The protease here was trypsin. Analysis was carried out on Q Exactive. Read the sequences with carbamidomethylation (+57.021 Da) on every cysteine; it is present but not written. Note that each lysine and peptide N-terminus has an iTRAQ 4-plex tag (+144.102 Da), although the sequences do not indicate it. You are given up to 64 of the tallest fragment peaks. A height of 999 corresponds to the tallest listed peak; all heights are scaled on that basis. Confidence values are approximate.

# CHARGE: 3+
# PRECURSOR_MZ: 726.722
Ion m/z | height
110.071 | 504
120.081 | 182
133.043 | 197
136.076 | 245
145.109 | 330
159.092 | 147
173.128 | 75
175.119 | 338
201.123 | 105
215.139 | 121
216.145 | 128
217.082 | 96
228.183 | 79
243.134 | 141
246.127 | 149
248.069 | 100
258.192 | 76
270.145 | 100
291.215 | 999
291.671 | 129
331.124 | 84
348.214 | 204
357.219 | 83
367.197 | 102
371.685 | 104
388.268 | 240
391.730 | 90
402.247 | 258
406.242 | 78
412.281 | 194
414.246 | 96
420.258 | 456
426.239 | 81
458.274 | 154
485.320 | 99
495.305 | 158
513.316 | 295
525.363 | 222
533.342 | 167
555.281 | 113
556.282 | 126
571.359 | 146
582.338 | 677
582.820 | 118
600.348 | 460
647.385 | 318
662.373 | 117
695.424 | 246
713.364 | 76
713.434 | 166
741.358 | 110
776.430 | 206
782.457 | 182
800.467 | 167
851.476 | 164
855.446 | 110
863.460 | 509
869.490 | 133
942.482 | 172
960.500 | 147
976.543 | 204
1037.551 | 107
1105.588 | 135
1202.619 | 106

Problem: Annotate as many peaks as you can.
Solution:
immonium C(cam)	133.04
tag ion	145.11
int TV-CO	173.13
int TV	201.12
int LE-CO	215.14
b(1)	216.15
int SE	217.08
int LE	243.13
int SC	248.07
y(1)	291.22
int SEN	331.12
y(2)-H2O	402.25
b(3)	414.25
y(2)	420.26
a(4)	485.32
b(4)-H2O	495.31
b(4)	513.32
y(3)	533.34
b(5)-H2O	582.34
b(5)	600.35
y(4)	647.39
b(6)-H2O	695.42
b(6)	713.43
y(5)	776.43
b(7)-H2O	782.46
b(7)	800.47
y(6)	863.46
b(8)-H2O	942.48
b(8)	960.50
y(7)	976.54
y(8)	1105.59
b(10)	1202.62

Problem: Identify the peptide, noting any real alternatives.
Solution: {"APTVSISCLELSENLEK": "99%"}